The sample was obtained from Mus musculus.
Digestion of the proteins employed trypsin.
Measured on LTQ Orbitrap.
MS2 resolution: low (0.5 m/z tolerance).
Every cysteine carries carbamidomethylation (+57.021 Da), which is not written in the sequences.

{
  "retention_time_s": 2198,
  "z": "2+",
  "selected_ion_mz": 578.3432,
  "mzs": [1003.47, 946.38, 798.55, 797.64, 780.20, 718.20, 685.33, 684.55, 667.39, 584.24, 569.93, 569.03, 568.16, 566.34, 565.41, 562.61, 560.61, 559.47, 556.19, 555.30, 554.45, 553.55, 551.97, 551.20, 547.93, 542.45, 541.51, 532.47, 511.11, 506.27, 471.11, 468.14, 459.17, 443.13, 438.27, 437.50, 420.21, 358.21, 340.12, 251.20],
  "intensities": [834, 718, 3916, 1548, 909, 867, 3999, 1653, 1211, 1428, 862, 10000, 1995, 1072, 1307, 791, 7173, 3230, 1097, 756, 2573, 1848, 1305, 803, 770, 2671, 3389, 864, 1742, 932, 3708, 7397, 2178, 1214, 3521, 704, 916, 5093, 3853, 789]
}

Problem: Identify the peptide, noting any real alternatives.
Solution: GYHLLK(+6.02)PMGK(+6.02)
Confidence in the match: 99%
Close rivals: none in contention

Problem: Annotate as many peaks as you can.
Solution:
| m/z | ion |
|---|---|
| 340.12 | b3-H2O |
| 358.21 | b3 |
| 420.21 | y4-H2O |
| 438.27 | y4 |
| 443.13 | a4 |
| 468.14 | y8^2 |
| 471.11 | b4 |
| 569.03 | precursor-H2O^2 |
| 584.24 | b5 |
| 685.33 | y6 |
| 718.20 | b6 |
| 798.55 | y7 |
| 946.38 | b8 |
| 1003.47 | b9 |

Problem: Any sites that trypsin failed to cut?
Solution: No.

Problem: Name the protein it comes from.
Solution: Synaptic vesicle membrane protein VAT-1 homolog (Vat1, Q62465), residues 285 to 294.